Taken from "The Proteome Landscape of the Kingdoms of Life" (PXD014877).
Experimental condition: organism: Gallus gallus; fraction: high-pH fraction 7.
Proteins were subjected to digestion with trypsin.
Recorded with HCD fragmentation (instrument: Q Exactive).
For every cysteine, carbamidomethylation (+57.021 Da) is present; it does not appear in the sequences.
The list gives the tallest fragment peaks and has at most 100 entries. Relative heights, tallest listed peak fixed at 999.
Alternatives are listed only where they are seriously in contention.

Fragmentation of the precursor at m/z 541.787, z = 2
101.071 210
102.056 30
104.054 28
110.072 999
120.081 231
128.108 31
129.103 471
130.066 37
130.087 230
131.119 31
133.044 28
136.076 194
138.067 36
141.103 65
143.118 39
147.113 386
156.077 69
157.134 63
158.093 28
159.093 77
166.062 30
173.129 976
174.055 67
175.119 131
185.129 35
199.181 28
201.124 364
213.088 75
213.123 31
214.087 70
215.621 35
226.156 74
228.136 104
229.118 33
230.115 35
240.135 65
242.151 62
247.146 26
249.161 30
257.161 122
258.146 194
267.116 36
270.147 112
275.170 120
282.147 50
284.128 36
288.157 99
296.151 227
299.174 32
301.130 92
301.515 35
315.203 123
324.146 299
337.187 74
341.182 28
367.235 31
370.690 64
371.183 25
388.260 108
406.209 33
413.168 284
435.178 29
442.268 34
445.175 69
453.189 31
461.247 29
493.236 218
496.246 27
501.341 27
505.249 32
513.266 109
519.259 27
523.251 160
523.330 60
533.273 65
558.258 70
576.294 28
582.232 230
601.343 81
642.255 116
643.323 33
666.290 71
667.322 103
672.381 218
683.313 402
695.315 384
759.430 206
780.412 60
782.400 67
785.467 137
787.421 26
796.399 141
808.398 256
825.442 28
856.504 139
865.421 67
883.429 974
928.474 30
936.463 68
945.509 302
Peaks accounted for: {"147.113": "y1 +K", "275.170": "y2 +Q", "388.260": "y3 +L", "501.341": "y4 +I", "759.430": "y6 +EE", "945.509": "y7 +W", "324.146": "b2 +HW", "453.189": "b3 +E", "582.232": "b4 +E", "695.315": "b5 +I", "808.398": "b6 +L", "936.463": "b7 +Q", "129.103": "y1-H2O", "130.087": "y1-NH3", "257.161": "y2-H2O", "258.146": "y2-NH3", "928.474": "y7-NH3", "435.178": "b3-H2O", "296.151": "a2", "667.322": "a5", "533.273": "precursor-NH3++", "445.175": "int. WEE", "558.258": "int. WEEI", "101.071": "Q immonium", "102.056": "E immonium", "110.072": "H immonium", "159.093": "W immonium"}
Proposed sequence: HWEEILQK (very strong)
Molecular formula: C50H75N13O14 | Calculated mass: 1081.5556 Da | Bond coverage: 7 of 7 | Protein match: Dynamin-like GTPase OPA1, mitochondrial (OPA1, Q5F499) | Neutral mass: 1081.559 Da | Residues whose order the peaks leave open: none